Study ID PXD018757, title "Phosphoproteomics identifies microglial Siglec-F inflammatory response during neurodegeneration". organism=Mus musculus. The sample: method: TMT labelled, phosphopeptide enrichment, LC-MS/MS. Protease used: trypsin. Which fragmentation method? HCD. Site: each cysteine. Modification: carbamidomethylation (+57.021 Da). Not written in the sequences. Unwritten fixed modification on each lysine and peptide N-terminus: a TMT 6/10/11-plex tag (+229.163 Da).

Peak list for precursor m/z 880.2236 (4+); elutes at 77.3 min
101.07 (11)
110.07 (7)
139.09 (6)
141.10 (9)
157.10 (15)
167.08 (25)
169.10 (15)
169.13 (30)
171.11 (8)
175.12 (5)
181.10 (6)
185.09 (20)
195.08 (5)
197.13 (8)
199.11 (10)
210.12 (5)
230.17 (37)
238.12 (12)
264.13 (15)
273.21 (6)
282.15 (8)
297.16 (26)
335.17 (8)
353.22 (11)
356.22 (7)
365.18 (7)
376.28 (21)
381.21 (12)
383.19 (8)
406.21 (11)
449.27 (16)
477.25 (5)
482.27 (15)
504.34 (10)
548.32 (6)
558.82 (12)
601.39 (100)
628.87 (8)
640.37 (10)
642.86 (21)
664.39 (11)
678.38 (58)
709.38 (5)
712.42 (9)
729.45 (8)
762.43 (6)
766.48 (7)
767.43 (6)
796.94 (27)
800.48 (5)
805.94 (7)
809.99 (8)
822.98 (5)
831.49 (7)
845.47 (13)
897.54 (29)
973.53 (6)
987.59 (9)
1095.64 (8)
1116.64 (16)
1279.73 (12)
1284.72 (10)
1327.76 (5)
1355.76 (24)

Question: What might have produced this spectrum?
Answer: AAEEKEPAAPAS(+79.97)PAPSPVPSPTPAQPQK (probable, 90%); alternatively AAEEKEPAAPASPAPS(+79.97)PVPSPTPAQPQK (outside chance, 10%)

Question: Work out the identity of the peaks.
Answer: 101.07 imm(Q); 141.10 int(PA-CO); 157.10 int(PS-CO); 167.08 int(PS-H2O); 169.10 int(PA); 169.13 int(PV-CO); 171.11 int(PT-CO); 181.10 int(PT-H2O); 185.09 int(PS); 197.13 int(PV); 199.11 int(PT); 230.17 tag ion; 264.13 int(PSP-H2O); 273.21 a1; 282.15 int(PSP); 297.16 int(PAQ); 376.28 y1; 381.21 int(PSPV); 383.19 int(PSPT); 449.27 y6++; 504.34 y2; 548.32 y8++; 558.82 b6++; 601.39 y3; 640.37 y10++; 642.86 b8++; 678.38 b9++; 712.42 y4-NH3; 729.45 y4; 762.43 b11++; 796.94 b12-H3PO4++; 800.48 y5; 845.47 b13-H3PO4++; 897.54 y6; 987.59 b5; 1095.64 y8; 1116.64 b6; 1279.73 y10; 1284.72 b8; 1355.76 b9